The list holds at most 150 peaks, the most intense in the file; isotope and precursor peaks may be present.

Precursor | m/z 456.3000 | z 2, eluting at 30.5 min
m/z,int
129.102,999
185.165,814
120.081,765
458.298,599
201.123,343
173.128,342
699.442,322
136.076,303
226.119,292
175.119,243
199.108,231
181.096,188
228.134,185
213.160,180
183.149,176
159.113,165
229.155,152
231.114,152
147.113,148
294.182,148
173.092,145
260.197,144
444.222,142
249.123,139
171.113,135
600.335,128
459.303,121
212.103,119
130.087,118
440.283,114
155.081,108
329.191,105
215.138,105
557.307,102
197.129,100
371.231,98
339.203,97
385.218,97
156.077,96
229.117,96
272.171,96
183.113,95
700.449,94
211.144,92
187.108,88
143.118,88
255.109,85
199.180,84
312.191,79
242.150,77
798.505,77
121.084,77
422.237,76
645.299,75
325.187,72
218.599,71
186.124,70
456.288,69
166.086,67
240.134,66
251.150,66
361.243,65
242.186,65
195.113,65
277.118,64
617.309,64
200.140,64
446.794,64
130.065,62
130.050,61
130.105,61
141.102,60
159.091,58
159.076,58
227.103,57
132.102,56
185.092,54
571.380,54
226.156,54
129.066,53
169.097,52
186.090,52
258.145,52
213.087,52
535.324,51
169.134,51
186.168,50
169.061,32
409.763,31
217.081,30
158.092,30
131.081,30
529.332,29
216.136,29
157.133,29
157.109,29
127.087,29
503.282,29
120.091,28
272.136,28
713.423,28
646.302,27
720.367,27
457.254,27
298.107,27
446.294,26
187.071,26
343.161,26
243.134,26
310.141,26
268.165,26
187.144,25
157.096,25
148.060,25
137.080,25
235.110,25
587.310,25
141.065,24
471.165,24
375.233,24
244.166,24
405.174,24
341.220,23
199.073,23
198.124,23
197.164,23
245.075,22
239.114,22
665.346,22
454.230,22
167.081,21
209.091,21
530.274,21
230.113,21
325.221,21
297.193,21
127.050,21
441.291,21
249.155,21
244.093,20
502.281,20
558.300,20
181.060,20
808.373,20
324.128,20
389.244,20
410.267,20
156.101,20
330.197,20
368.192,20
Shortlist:
1) IVGALPTIK, 99%
PTMs: none
Formula: C43H78N10O11
Calculated mass: 910.5852 Da
Cleavages seen: 7 of 8
Observed mass: 910.585 Da
Order not shown by the fragments: G3-A4
Fragment assignments:
ion	m/z
y1-H2O	129.102
y1-NH3	130.087
y1	147.113
a2	185.165
a2 isotope	186.168
b2	213.160
int(VGA)	228.134
int(GAL)	242.150
a3	242.186
y2	260.197
int(LPT-H2O)	294.182
int(LPT)	312.191
int(GALP)	339.203
b4	341.220
y3	361.243
y4-H2O	440.283
y4-H2O isotope	441.291
y4	458.298
y4 isotope	459.303
y5	571.380
y7	699.442
y7 isotope	700.449
y8	798.505

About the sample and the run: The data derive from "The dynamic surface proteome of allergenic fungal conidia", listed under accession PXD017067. Live conidia washed in ammonium bicarbonate, shaved with trypsin for 5 min, filtered and dried; secreted proteins purified by C4 SPE and digested. Nano-RSLC C18 reversed-phase, Q Exactive Plus/HF, positive mode, Top10 DDA with HCD. Protein digestion was performed with trypsin.